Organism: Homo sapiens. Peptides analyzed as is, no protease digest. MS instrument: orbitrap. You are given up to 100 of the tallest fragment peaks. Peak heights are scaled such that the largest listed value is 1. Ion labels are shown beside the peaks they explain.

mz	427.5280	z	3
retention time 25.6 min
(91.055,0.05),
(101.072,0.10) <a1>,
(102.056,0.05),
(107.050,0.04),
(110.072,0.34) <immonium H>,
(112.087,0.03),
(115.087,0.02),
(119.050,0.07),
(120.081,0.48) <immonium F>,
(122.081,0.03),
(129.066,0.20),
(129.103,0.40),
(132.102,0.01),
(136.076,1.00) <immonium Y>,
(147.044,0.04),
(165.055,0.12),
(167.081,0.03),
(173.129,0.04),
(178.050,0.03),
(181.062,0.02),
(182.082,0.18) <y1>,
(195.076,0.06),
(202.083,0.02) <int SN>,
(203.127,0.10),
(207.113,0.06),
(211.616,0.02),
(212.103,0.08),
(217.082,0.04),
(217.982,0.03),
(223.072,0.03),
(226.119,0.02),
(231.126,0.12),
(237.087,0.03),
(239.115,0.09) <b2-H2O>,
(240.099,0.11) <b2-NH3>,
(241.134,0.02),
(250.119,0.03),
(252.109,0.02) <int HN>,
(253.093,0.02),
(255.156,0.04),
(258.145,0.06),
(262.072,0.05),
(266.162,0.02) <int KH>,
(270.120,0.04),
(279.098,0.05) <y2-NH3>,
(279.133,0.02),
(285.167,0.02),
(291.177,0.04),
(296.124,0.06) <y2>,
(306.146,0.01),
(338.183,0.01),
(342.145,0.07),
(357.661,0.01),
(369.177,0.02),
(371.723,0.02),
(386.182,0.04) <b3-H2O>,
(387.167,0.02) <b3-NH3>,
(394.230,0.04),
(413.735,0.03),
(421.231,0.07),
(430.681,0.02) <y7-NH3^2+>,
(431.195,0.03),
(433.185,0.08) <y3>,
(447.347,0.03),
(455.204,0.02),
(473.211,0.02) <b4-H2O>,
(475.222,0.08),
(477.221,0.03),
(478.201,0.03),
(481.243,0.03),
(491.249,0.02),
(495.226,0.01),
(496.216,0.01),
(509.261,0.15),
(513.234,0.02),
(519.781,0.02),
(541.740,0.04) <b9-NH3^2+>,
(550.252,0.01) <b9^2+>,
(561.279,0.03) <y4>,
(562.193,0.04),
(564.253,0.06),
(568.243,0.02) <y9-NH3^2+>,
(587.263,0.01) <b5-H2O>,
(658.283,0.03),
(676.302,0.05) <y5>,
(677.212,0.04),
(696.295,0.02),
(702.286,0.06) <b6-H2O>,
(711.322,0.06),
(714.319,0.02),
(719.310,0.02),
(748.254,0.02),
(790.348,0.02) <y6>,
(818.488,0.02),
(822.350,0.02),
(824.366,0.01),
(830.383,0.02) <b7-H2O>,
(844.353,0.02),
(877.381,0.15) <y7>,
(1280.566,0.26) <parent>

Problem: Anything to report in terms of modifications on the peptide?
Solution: None.

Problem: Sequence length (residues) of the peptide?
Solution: Residues: 10.

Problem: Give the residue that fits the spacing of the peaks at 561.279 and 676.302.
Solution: The gap comes to 115.023. The residue that fits is aspartate (D), residue mass 115.027.

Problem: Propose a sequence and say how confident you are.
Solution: {"QQFSNDKHNY": 0.99}

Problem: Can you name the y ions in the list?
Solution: y1, y2, y3, y4, y5, y6 and y7.

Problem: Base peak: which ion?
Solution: Identity of m/z 136.076: immonium Y - the immonium ion of tyrosine.